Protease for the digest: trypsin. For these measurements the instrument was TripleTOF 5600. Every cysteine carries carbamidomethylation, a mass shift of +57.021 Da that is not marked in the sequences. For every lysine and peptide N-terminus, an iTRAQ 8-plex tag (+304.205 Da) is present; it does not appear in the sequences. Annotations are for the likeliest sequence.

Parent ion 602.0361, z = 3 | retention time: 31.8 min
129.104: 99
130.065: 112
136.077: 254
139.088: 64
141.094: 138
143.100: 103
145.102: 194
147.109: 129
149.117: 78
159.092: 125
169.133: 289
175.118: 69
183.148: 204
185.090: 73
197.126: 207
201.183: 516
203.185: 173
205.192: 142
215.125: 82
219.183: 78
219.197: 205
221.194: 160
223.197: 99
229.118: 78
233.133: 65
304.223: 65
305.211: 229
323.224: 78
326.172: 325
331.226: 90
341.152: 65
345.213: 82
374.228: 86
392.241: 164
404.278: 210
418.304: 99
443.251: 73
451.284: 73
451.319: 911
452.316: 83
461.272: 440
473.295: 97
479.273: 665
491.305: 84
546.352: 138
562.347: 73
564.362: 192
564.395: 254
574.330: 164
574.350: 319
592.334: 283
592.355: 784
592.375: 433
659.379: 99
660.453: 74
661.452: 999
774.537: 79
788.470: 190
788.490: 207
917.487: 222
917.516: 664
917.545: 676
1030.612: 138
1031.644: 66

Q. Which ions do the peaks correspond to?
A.
mz,ion
169.133,int PV-CO
197.126,int PV
229.118,int VE
305.211,tag ion
331.226,y3++
392.241,b1
451.284,a2
451.319,y1
461.272,b2-H2O
479.273,b2
564.362,a3
564.395,y2
574.350,b3-H2O
592.355,b3
661.452,y3
774.537,y4
788.490,b5
917.516,b6
1030.612,b7

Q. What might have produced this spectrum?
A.
1. SSIPVEIIPIK [confident, 99%]

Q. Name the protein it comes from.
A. Protein CDI (Ahy_A05g024905, A0A445D7E6), residues 47 to 57 (not unique: other genes encoding it, 1).